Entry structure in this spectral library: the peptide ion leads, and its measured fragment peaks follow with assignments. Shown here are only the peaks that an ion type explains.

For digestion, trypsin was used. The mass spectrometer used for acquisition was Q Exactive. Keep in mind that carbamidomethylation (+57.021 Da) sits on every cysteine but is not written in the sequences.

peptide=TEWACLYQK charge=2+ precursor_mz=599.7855
101.070 36 Imm-Q
102.055 10 Imm-E
129.103 42 y1-H2O
130.087 32 y1-NH3
133.044 15 Imm-C(cam)
136.076 45 Imm-Y
147.113 48 y1
159.092 100 Imm-W
203.103 75 a2
231.097 19 b2
257.161 11 y2-H2O
258.147 17 y2-NH3
275.172 10 y2
345.160 20 int(ACL)
418.155 16 int(WAC)
437.184 8 int(CLY)
438.234 21 y3
551.320 8 y4
711.351 18 y5
782.390 19 y6
968.462 16 y7
Certainty: 99%

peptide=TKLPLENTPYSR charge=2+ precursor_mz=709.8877
136.076 56 Imm-Y
175.120 14 y1
183.150 11 int(LP-CO)
211.145 6 int(LP)
212.140 2 b2-H2O
230.150 22 b2
325.224 9 b3-H2O
340.188 2 int(PLE)
343.234 18 b3
505.240 5 y4-NH3
522.267 7 y4
555.278 2 int(PLENT)
623.318 4 y5
737.361 11 y6
866.399 20 y7
979.486 9 y8
1059.519 3 y9-NH3
1076.538 100 y9
Certainty: 99%

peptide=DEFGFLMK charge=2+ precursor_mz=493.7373
102.054 16 Imm-E
104.053 3 Imm-M
120.081 100 Imm-F
129.102 12 y1-H2O
130.087 14 y1-NH3
147.113 21 y1
177.102 4 int(FG-CO)
205.097 19 int(FG)
217.082 65 a2
233.164 2 int(FL-CO)
245.077 17 b2
261.160 2 int(FL)
278.153 29 y2
318.180 20 int(GFL)
352.165 22 int(FGF)
391.238 12 y3
538.303 4 y4
595.326 21 y5
742.392 16 y6
Certainty: 99%